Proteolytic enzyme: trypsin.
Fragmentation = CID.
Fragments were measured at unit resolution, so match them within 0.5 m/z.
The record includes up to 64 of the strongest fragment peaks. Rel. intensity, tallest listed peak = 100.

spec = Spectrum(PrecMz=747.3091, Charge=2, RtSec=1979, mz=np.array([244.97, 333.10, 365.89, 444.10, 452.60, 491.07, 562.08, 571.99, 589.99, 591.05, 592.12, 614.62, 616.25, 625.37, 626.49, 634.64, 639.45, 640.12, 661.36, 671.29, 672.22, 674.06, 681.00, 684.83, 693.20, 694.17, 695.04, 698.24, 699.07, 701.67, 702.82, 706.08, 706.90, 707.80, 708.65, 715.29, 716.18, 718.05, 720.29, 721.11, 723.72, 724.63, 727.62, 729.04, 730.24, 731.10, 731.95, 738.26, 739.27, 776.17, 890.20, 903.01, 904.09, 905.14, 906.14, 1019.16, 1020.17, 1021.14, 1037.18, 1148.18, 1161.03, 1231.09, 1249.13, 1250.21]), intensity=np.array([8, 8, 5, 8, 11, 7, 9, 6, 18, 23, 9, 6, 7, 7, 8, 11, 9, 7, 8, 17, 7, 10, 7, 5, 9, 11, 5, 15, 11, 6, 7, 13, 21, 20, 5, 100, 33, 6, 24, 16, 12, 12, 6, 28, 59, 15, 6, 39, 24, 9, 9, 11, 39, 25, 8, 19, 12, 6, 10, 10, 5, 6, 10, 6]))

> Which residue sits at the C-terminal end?
It is lysine (K).

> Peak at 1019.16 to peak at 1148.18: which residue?
The gap equals 129.02 and corresponds to glutamate (E), which has a residue mass of 129.04.

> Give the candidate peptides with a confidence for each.
M[Oxidation]PTEDPTDEEWK
Reliability: secure, 99%
Other contenders: n/a

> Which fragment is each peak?
p-H2O++ 738.26, y7 904.09, y7 isotope 905.14, y4 591.05, y8 1019.16, b5 589.99, y5 706.08, y8 isotope 1020.17, y7++ 452.60, b8 903.01, y9 1148.18, y4 isotope 592.12, a5 562.08, b2 244.97, y2 333.10, y10-H2O++ 616.25, y10++ 625.37, b5-H2O 571.99